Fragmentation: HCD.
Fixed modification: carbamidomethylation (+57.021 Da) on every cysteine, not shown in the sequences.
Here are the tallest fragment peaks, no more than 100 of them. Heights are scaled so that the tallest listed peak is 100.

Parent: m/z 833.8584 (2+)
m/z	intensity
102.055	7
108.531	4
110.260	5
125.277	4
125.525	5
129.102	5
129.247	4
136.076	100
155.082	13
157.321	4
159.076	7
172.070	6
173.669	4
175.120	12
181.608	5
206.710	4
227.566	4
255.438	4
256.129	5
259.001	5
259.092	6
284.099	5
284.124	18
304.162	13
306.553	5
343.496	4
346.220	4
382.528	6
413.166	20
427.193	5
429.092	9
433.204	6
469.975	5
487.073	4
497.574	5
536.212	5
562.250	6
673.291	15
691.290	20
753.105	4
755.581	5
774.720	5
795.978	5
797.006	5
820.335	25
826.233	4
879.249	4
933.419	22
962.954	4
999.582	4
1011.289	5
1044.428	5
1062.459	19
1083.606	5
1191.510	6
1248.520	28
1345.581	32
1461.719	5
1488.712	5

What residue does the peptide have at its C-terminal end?
The residue is arginine (R).

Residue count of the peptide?
14 amino acid residues.

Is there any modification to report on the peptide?
None to report.

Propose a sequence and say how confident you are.
TGYPGEELEEEEER, probability 0.99

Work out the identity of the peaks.
- 136.076: Y immonium
- 1345.581: y11
- 1248.520: y10
- 820.335: y6
- 933.419: y7
- 413.166: int. PGEE
- 691.290: y5
- 1062.459: y8
- 284.124: int. PGE
- 673.291: y11^2
- 304.162: y2
- 155.082: int. PG
- 175.120: y1
- 159.076: b2
- 102.055: E immonium
- 562.250: y4
- 259.092: int. EE
- 1191.510: y9
- 433.204: y3

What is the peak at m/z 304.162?
The annotation at m/z 304.162 is y2, which stands for the last 2 residues (ER), charge 1+.

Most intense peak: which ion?
Ion: Y immonium. m/z: 136.076. Corresponds to the immonium ion of tyrosine.

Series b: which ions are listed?
b2.

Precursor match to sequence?
The expected m/z is 833.8576, making the error +1.0 ppm.